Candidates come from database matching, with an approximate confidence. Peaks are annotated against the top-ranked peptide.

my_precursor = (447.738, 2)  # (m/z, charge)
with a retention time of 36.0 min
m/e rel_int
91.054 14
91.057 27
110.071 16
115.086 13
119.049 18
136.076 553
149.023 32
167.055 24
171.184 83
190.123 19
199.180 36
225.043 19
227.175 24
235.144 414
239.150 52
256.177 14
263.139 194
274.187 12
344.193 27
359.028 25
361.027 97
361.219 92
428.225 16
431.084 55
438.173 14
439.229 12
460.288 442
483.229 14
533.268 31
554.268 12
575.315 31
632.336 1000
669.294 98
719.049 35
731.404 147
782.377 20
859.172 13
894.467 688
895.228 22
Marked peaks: 632.336 y6, 894.467 precursor, 136.076 Y immonium, 460.288 y4, 235.144 a2, 263.139 b2, 731.404 y7, 361.219 y3, 575.315 y5, 344.193 y3-NH3, 428.225 GDVR internal, 256.177 VR internal
Top candidate: YVGDVRSV, 98%
Calculated monoisotopic mass: 893.4607 Da
Matched intensity: 81%
Bonds covered: 5 of 7
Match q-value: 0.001
Source protein: DNA (cytosine-5)-methyltransferase 3A (DNMT3A, Q9Y6K1)
Location: 683-690
Species: Homo sapiens
Residues the ladder does not order: R6-V8
Likely also present: ILDAGGHNV/2 at m/z 448.24, with 227.175 b2, 483.229 y5, 554.268 y6, 669.294 y7, 782.377 y8

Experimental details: This sample is of Homo sapiens origin. Sample conditions: run type: fraction series; strain: SK-N-MC expressing HLA-A*02:01; material: cells; health: Ewing sarcoma; treatment: untreated; extract: HLA class I peptides (bb7.2 immunoprecipitation); fraction: 2. No digest: the peptides were measured without adding a protease. Mass spectrometer: Orbitrap Fusion.